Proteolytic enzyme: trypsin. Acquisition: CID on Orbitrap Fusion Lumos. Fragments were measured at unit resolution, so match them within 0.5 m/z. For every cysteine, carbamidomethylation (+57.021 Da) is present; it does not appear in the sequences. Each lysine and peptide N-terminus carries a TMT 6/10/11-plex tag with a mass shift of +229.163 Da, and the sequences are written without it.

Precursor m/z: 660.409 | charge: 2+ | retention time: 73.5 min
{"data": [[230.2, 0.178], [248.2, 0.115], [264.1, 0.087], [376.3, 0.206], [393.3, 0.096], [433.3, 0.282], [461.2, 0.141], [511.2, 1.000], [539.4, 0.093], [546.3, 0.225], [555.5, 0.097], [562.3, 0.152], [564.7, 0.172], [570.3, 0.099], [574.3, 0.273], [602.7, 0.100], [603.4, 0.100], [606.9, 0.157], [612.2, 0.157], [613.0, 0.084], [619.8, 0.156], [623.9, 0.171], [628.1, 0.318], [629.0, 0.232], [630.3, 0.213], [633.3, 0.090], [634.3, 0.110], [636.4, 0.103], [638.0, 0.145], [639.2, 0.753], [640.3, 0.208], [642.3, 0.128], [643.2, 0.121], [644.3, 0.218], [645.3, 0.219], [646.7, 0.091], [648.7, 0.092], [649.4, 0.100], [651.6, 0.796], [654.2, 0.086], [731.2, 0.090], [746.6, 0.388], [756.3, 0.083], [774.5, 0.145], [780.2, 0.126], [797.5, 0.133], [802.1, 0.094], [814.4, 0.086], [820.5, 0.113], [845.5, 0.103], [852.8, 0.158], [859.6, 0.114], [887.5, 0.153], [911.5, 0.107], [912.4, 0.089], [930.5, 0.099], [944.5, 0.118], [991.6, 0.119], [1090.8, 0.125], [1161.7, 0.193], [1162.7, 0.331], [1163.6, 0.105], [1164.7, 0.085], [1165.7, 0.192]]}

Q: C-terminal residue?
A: Lysine, written K.

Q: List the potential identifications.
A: CAISILGK (0.99)

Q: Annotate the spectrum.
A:
376.3	y1
746.6	y5
859.6	y6
930.5	y7
461.2	b2
574.3	b3
774.5	b5
887.5	b6
944.5	b7
756.3	b5-H2O
433.3	y2 or a2
546.3	y3 or a3
651.6	p-H2O²⁺

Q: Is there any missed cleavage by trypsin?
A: Missed cleavages: none.

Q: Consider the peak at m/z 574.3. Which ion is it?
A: The peak at m/z 574.3 belongs to b3, i.e. the first 3 residues (CAI), charge 1+.

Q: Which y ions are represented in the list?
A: y1, y5, y6 and y7.

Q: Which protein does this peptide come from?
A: L-lactate dehydrogenase B chain (LDHB, P07195), residues 36 to 43.